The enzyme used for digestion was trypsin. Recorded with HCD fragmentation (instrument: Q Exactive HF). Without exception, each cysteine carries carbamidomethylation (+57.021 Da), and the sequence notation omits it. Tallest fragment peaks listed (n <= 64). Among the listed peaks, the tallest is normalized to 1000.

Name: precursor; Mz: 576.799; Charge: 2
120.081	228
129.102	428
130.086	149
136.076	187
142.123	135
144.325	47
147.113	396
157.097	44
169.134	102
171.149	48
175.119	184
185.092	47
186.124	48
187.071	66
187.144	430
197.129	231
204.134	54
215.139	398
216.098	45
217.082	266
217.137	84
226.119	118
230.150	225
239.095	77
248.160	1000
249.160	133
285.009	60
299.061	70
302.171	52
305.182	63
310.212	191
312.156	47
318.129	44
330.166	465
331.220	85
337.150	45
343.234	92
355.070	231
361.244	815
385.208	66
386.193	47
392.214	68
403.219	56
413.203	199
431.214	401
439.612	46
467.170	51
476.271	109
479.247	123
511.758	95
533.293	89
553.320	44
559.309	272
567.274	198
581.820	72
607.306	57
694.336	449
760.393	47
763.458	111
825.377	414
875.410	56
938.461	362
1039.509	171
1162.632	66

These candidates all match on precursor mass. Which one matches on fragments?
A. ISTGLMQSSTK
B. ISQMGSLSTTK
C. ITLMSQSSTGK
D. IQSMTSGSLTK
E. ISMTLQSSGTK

The answer is C.

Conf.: confident, 99%
Annotation: 694.336: y7+, 187.144: a2+, 129.102: y1-H2O+, 825.377: y8+, 215.139: b2+, 147.113: y1+, 938.461: y9+, 197.129: b2-H2O+, 310.212: b3-H2O+, 1039.509: y10+, 130.086: y1-NH3+, 479.247: y5+, 392.214: y4+, 305.182: y3+, 607.306: y6+, 204.134: y2+, 186.124: y2-H2O+